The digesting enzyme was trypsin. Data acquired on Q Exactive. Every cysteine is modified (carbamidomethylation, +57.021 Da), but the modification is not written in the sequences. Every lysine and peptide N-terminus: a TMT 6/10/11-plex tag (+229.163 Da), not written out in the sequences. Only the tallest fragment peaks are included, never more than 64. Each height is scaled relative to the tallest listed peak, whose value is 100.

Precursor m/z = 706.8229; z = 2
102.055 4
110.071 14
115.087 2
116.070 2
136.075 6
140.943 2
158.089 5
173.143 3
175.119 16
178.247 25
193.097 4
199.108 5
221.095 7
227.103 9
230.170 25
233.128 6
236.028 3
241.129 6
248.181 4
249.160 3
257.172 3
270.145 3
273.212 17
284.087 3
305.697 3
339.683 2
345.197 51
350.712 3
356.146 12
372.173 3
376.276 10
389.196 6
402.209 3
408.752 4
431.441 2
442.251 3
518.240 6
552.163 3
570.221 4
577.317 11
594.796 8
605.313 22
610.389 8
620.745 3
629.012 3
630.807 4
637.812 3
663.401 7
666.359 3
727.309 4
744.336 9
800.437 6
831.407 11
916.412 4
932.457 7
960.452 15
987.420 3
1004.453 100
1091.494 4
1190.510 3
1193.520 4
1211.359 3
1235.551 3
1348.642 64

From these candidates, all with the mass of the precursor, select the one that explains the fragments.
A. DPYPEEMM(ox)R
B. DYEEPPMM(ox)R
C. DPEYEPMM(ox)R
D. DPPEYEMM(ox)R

A
Matched b and y ion counts: 8 for A, 4 for B, 5 for C and 6 for D.

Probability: 90%
Could also be: DPYPEEM(ox)MR (confidence 10%)
What each peak is for the leading candidate: 102.055 [E immonium], 136.075 [Y immonium], 175.119 [y1], 230.170 [whole tag], 345.197 [b1], 356.146 [y5^2], 389.196 [y3-CH4SO], 442.251 [b2], 518.240 [y4-CH4SO], 577.317 [a3], 605.313 [b3], 744.336 [y6-CH4SO], 831.407 [b5], 932.457 [a6], 960.452 [b6], 1004.453 [y8-CH4SO], 1091.494 [b7]